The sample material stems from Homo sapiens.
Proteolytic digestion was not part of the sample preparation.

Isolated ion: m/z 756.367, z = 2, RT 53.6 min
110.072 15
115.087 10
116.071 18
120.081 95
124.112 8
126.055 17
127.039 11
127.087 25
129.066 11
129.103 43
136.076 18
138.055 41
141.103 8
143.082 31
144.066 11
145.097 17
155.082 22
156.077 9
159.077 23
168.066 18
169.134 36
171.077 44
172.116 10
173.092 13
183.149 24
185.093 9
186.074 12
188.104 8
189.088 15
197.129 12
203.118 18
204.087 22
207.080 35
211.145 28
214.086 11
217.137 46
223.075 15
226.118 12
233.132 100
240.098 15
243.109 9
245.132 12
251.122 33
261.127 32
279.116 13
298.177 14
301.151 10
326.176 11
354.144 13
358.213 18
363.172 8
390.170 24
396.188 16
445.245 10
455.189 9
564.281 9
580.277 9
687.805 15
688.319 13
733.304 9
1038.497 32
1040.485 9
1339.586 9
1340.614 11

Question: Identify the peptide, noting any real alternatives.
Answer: M[Oxidation]IEQNTKSPLFMG
Confidence: 0.98

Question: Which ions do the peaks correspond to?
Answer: 120.081 is imm(F), 197.129 is b2-CH4SO+, 207.080 is y2+, 233.132 is a2+, 261.127 is b2+, 298.177 is int SPL, 354.144 is y3+, 358.213 is int PLF, 390.170 is b3+, 445.245 is int SPLF, 564.281 is y5+, 733.304 is b6+

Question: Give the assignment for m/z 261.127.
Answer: That's b2+ at m/z 261.127, in other words the first 2 residues (MI), charge 1+.

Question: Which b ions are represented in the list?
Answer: b2, b3 and b6.

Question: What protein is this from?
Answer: Alpha-1-antitrypsin (SERPINA1, P01009), residues 398 to 410.

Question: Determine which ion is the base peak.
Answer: Peak at m/z 233.132, assigned a2+: the first 2 residues (MI), charge 1+, minus CO.